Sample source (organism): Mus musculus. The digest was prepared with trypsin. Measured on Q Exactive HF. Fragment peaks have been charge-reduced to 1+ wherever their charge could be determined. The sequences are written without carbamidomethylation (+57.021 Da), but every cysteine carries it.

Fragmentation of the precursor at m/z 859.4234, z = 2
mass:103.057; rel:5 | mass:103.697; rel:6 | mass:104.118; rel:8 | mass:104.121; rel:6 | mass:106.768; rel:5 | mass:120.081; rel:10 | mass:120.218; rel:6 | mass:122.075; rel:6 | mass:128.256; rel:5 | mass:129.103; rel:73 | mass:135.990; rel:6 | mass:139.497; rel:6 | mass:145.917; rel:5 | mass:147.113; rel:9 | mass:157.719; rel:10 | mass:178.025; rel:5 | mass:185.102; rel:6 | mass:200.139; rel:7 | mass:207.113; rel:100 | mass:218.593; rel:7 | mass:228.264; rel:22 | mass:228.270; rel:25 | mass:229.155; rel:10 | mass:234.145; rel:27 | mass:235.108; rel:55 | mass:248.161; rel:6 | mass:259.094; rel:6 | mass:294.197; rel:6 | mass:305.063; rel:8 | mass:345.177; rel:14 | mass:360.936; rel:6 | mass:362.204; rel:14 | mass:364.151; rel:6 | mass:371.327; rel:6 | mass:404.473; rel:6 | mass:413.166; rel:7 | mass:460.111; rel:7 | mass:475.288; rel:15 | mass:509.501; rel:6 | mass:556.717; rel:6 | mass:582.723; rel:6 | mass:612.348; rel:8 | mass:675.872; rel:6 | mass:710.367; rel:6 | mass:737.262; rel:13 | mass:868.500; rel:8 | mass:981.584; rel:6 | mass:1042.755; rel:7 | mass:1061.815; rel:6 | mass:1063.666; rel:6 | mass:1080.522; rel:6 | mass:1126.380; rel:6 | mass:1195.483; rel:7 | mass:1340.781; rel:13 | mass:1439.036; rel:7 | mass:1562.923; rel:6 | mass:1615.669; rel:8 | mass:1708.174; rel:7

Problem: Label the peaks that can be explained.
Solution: 147.113: y1 +K, 234.145: y2 +S, 362.204: y3 +Q, 475.288: y4 +L, 612.348: y5 +H, 868.500: y7 +QK, 981.584: y8 +I, 235.108: b2 +SF, 364.151: b3 +E, 737.262: b6 +DEE, 129.103: y1-H2O, 345.177: y3-NH3, 207.113: a2, 259.094: int EE, 120.081: imm(F)

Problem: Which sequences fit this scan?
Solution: SFEDEEIQKHLQSK (near certain, 99%)

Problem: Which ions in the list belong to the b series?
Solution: b2, b3 and b6.

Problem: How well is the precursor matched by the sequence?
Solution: Computed m/z 859.4232, giving +0.2 ppm error.

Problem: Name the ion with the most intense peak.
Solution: The ion at m/z 207.113 is a2, corresponding to the first 2 residues (SF), charge 1+, minus CO.

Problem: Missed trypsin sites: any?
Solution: 1, located after K9.